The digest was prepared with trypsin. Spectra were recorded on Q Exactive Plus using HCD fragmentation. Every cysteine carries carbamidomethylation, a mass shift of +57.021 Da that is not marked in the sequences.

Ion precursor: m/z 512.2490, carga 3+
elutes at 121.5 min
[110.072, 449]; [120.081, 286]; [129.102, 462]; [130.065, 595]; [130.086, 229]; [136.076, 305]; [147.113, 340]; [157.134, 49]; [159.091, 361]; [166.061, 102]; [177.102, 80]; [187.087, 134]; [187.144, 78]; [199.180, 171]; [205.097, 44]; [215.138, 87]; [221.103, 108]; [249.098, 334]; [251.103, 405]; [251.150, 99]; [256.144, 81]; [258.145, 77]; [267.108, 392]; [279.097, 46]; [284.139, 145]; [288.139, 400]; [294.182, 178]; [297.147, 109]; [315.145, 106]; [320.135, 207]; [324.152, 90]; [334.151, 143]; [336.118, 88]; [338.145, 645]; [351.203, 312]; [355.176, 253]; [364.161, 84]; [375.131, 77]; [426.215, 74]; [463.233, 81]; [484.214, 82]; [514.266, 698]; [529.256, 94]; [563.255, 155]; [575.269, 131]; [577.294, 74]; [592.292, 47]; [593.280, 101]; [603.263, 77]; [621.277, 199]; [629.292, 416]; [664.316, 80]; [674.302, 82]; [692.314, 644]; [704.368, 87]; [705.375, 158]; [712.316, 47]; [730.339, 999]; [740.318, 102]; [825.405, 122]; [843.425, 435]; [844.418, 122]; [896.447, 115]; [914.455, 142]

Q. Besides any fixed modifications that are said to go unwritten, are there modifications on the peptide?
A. No, nothing to report.

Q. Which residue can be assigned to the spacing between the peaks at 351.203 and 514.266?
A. The interval measures 163.063 and matches tyrosine (Y), residue mass 163.063.

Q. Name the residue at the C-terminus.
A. Lysine, symbol K.

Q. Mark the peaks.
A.
mz,ion
147.11,y(1) +K
294.18,y(2) +F
351.20,y(3) +G
514.27,y(4) +Y
629.29,y(5) +D
730.34,y(6) +T
843.43,y(7) +L
914.46,y(8) +A
267.11,b(2) +EH
338.15,b(3) +A
621.28,b(5) +PW
692.31,b(6) +A
129.10,y(1)-18
130.09,y(1)-17
825.41,y(7)-18
896.45,y(8)-18
249.10,b(2)-18
320.14,b(3)-18
603.26,b(5)-18
674.30,b(6)-18
593.28,a(5)
664.32,a(6)
177.10,internal GF-28
187.14,internal LT-28
205.10,internal GF
215.14,internal LT
251.10,internal DY-28
256.14,internal PW-28
279.10,internal DY
284.14,internal PW
336.12,internal DYG
355.18,internal APW
426.22,internal APWA
110.07,Imm-H
120.08,Imm-F
136.08,Imm-Y
159.09,Imm-W

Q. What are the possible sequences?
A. EHAPWALTDYGFK
Match confidence: 99%
Alternatives: none found

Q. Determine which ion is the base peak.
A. m/z 730.339 is y(6): the last 6 residues (TDYGFK), charge 1+.

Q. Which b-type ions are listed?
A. b2, b3, b5 and b6.

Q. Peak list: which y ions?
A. y1, y2, y3, y4, y5, y6, y7 and y8.